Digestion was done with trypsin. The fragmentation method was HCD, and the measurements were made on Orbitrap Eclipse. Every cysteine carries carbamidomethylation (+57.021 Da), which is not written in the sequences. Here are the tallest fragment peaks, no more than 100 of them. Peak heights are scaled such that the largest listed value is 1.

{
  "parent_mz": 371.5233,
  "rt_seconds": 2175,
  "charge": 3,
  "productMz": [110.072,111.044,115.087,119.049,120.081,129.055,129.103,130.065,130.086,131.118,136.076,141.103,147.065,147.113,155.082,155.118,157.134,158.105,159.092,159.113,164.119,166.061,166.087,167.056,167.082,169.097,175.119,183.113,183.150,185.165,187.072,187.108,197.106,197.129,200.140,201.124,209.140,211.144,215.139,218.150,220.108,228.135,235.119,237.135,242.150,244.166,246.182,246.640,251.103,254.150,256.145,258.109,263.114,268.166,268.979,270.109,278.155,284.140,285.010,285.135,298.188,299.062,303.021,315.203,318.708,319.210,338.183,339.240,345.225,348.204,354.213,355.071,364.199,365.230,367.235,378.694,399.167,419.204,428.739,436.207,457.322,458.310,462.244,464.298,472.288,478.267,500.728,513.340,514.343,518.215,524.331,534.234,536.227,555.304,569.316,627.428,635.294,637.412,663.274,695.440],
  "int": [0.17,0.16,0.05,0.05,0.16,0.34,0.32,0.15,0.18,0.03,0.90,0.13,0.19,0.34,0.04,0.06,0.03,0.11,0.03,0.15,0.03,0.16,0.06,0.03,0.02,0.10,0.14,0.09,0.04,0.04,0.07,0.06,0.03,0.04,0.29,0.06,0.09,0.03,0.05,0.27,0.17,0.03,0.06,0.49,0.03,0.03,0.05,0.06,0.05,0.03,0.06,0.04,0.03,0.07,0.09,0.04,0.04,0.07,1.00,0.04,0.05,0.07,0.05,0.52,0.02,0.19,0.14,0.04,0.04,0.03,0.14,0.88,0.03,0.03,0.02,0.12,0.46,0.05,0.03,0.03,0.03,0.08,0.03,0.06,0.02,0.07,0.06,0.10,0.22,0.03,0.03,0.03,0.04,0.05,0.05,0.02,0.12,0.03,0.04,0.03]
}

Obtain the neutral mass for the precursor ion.
1111.548 Da, i.e. (m/z − 1.00728) × 3.

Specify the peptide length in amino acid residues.
Residue count: 9.

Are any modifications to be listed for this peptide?
None to report.

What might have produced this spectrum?
VHPWDYPAK [very strong, 99%]

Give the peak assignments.
136.08  Y immonium
315.20  y3
237.14  b2
399.17  int PWD
147.11  y1
129.10  y1-H2O
200.14  y2-H2O
218.15  y2
130.09  y1-NH3
110.07  H immonium
635.29  b5
158.11  y3²⁺
209.14  a2
478.27  y4
201.12  y2-NH3
536.23  int HPWD
159.09  W immonium

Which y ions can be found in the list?
y1, y2, y3 and y4.

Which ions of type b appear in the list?
b2 and b5.

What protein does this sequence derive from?
28S ribosomal protein S34, mitochondrial (Mrps34, G3HBN7), residues 198 to 206.

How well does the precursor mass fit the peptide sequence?
That is an error of +2.7 ppm, since the calculated m/z is 371.5223.